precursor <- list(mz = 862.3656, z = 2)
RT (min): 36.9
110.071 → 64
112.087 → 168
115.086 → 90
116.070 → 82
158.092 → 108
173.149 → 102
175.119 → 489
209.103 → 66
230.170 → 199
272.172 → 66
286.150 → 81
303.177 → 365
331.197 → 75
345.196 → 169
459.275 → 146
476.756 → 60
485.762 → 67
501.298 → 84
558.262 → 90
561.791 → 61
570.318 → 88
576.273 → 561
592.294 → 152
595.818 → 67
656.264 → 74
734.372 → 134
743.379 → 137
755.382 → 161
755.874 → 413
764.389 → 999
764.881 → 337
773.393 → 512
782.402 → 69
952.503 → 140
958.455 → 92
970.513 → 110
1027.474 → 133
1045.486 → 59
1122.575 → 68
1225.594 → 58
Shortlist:
- [TMT6plex]-DRS[Phospho]VSVDS[Phospho]GEQR (confidence 75%)
- [TMT6plex]-DRS[Phospho]VS[Phospho]VDSGEQR (confidence 20%)
The peaks do not settle the modification site.
Protein's organism: Homo sapiens
Peak assignments (top candidate):
R-17 immonium 112.087
y1-17 158.092
y1 175.119
tag ion 230.170
y2-17 286.150
y2 303.177
b1 345.196
b7-98^2+ 485.762
b2 501.298
y5-98 558.262
b3-98 570.318
y9-98 958.455
b7-98 970.513

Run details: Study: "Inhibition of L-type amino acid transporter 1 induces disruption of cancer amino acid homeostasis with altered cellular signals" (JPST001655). The biological material was derived from Homo sapiens. Phosphoproteomics of three human biliary tract cancer cell lines treated briefly with the LAT1 inhibitor JPH203 versus untreated controls. Cells were treated for 15 or 30 minutes to find immediate phosphorylation signaling changes. Conditions of this sample: material: biliary tract cancer cells; strain: KKU-100; time: 15 min; extract: Fe(III)-IMAC phosphopeptide enrichment. The proteins were cleaved with trypsin. Data acquired on Q Exactive.